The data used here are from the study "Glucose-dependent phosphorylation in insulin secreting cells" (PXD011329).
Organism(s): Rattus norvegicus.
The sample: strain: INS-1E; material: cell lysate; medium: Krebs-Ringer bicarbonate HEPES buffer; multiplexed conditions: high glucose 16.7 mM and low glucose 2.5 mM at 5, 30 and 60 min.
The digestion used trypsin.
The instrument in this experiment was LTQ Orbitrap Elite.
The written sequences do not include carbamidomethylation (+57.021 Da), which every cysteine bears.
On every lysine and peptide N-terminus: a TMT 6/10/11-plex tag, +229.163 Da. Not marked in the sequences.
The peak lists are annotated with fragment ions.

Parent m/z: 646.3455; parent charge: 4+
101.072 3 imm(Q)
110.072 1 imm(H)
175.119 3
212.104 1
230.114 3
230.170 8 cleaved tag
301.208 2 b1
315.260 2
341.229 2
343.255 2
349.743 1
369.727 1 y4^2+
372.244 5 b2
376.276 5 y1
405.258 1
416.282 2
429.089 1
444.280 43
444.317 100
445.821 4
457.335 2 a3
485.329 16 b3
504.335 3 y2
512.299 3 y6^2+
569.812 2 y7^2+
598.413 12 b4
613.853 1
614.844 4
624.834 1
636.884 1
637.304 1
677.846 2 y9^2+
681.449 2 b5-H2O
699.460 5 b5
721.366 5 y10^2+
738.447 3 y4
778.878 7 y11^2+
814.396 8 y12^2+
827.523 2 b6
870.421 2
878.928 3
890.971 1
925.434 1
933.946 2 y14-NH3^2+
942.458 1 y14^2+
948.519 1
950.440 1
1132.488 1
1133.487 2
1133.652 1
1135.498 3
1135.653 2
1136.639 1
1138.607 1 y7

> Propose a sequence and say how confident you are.
1. AALLTQQADSSEDREPHQK, 0.99

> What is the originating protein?
Zinc phosphodiesterase ELAC protein 2 (Elac2, Q8CGS5), residues 791 to 809.

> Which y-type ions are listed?
y1, y2, y4, y6, y7, y9, y10, y11, y12 and y14.

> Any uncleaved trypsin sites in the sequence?
Missed cleavages: 1; C-terminal to R14.

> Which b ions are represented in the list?
b1, b2, b3, b4, b5 and b6.